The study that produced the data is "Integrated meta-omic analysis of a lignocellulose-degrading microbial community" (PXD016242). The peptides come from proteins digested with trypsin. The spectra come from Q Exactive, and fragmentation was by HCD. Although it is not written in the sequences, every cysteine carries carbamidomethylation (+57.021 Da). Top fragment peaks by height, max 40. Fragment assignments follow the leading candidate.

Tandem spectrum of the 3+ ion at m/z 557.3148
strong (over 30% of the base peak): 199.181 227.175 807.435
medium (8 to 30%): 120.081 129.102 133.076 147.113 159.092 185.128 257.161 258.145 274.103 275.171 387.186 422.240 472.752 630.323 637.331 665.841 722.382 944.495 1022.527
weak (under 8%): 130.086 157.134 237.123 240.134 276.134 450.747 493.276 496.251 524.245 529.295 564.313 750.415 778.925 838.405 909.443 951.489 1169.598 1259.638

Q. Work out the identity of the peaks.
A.
- y1 +K, 147.113
- y2 +Q, 275.171
- y3 +F, 422.240
- y4 +A, 493.276
- y5 +A, 564.313
- y7 +SV, 750.415
- y8 +G, 807.435
- y9 +H, 944.495
- y9 2+, 472.752
- y10 2+ +L, 529.295
- y12 +SD, 1259.638
- y12 2+, 630.323
- y13 2+ +A, 665.841
- y14 2+ +I, 722.382
- y15 2+ +L, 778.925
- b2 +IL, 227.175
- y1-H2O, 129.102
- y1-NH3, 130.086
- y2-H2O, 257.161
- y2-NH3, 258.145
- a2, 199.181
- int IA-CO, 157.134
- int IA, 185.128
- int ASD, 274.103
- int FQ, 276.134
- int IASD, 387.186
- F immonium, 120.081

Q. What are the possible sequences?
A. ILIASDLHGSVAAFQK
Posterior probability: 0.99